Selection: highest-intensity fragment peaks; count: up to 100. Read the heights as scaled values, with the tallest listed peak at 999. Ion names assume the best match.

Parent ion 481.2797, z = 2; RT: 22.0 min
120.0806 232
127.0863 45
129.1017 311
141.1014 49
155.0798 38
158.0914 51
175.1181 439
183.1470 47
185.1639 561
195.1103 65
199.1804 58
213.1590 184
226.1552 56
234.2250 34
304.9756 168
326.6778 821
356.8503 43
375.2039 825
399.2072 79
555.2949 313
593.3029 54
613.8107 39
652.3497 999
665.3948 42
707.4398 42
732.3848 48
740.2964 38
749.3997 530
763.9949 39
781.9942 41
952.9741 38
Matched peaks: 127.0863 -> internal PG-CO, 155.0798 -> internal PG, 158.0914 -> y1-NH3, 175.1181 -> y1, 185.1639 -> a2, 195.1103 -> internal PP, 213.1590 -> b2, 326.6778 -> y6²⁺, 375.2039 -> y7²⁺, 399.2072 -> y3, 555.2949 -> y5, 652.3497 -> y6, 749.3997 -> y7
Call: VLPPGVSHR, 99%
Modifications: none
Chemical formula: C43H72N14O11
Theoretical neutral mass: 960.5505 Da
Precursor mass error: -5.9 ppm
Explained intensity: 78%
Bond coverage: 5 of 8
Protein match: Mediator of DNA damage checkpoint protein 1 (Mdc1, Q5PSV9)
Measured neutral mass: 960.545 Da

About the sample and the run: The sample derives from Mus musculus. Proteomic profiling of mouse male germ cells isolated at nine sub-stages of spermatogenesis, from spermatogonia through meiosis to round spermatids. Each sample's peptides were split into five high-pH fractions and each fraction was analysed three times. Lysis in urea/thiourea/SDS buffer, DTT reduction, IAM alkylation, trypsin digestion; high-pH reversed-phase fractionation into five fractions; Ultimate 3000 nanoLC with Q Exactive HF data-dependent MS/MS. The sample: material: male germ cells; fraction: fraction 5. The protease used was trypsin. The fragmentation method was HCD, and the measurements were made on Q Exactive HF.